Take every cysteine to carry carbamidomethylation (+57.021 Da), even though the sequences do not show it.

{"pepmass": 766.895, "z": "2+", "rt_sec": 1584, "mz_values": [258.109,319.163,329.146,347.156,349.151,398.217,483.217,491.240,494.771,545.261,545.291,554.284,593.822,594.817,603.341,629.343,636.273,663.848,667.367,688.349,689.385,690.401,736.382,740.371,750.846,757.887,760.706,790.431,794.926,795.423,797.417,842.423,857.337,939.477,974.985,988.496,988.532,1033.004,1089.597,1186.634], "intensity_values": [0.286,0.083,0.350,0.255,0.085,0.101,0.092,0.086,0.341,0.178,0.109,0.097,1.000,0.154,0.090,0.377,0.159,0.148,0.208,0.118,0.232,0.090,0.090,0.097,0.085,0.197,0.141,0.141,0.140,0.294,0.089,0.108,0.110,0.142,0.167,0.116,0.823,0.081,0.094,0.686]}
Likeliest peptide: TSSAPTPTTTELAQK
Match confidence: 90%
Mods: none | Share of listed intensity explained: 64% | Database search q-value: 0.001 | Peptide ends: one end was not made by the enzyme
Peaks accounted for:
258.109 → b3-H2O
319.163 → a4
329.146 → b4-H2O
347.156 → b4
494.771 → y9 2+
545.261 → b6
545.291 → y10 2+
593.822 → y11 2+
629.343 → y12 2+
663.848 → y13-H2O 2+
689.385 → y6
757.887 → parent-H2O 2+
790.431 → y7
988.532 → y9
1089.597 → y10
1186.634 → y11

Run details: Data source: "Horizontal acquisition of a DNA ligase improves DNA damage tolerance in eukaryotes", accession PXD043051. Source organism: Adineta vaga. The sample: material: whole animal soluble protein extract. The proteins underwent trypsin digestion. The instrument was timsTOF Pro.